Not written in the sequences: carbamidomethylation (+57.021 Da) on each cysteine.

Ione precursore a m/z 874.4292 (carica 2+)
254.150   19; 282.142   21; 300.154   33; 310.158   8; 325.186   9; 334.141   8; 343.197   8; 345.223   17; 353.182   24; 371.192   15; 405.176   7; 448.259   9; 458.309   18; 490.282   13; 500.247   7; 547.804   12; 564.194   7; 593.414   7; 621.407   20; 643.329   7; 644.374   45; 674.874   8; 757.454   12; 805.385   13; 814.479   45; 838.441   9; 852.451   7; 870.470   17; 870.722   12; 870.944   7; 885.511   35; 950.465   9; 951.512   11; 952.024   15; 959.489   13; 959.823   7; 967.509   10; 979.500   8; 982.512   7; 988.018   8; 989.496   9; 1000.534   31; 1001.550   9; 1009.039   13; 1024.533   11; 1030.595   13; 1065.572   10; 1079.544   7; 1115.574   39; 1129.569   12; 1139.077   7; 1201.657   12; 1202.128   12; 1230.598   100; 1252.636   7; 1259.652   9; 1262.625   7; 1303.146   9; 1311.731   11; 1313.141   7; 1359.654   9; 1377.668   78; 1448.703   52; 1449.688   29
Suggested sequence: EGIAFDDDAGLGELLGR (prob. 99%)
Modifications: none | Molecular formula: C75H118N20O28 | Mass error: +0.8 ppm | Bonds covered: 11 of 16 | Protein match: Cytidylate kinase (cmk, Q1D557) | Order taken from the database: E1-I3, G12-E13, L15-R17
Marked peaks:
254.150   19 unknown; 282.142   21 b3-18; 300.154   33 b3; 310.158   8 unknown; 325.186   9 unknown; 334.141   8 AFD internal; 343.197   8 a4; 345.223   17 y3; 353.182   24 b4-18; 371.192   15 b4; 405.176   7 unknown; 448.259   9 unknown; 458.309   18 y4; 490.282   13 unknown; 500.247   7 b5-18; 547.804   12 unknown; 564.194   7 unknown; 593.414   7 unknown; 621.407   20 unknown; 643.329   7 unknown; 644.374   45 y6; 674.874   8 unknown; 757.454   12 y7; 805.385   13 unknown; 814.479   45 y8; 838.441   9 unknown; 852.451   7 unknown; 870.470   17 unknown; 870.722   12 unknown; 870.944   7 unknown; 885.511   35 y9; 950.465   9 unknown; 951.512   11 unknown; 952.024   15 unknown; 959.489   13 unknown; 959.823   7 unknown; 967.509   10 unknown; 979.500   8 unknown; 982.512   7 unknown; 988.018   8 unknown; 989.496   9 unknown; 1000.534   31 y10; 1001.550   9 unknown; 1009.039   13 unknown; 1024.533   11 unknown; 1030.595   13 unknown; 1065.572   10 unknown; 1079.544   7 unknown; 1115.574   39 y11; 1129.569   12 unknown; 1139.077   7 unknown; 1201.657   12 unknown; 1202.128   12 unknown; 1230.598   100 y12; 1252.636   7 unknown; 1259.652   9 unknown; 1262.625   7 unknown; 1303.146   9 unknown; 1311.731   11 unknown; 1313.141   7 unknown; 1359.654   9 y13-18; 1377.668   78 y13; 1448.703   52 y14; 1449.688   29 unknown

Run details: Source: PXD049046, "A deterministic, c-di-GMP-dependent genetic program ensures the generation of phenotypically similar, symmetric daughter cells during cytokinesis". The sample was taken from Myxococcus xanthus. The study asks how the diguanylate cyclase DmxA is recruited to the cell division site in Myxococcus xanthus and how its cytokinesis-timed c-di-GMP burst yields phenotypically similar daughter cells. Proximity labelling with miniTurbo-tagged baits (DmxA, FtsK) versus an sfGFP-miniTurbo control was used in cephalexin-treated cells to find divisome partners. Sample details: material: cells; treatment: biotin 100 µM and cephalexin 35 µg/ml; time: 4 h; medium: 1% CTT liquid medium; extract: streptavidin enrichment of biotinylated proteins, on-bead tryptic digest. Proteolysis was carried out with trypsin. Spectra were recorded on Orbitrap Exploris 480 using HCD fragmentation.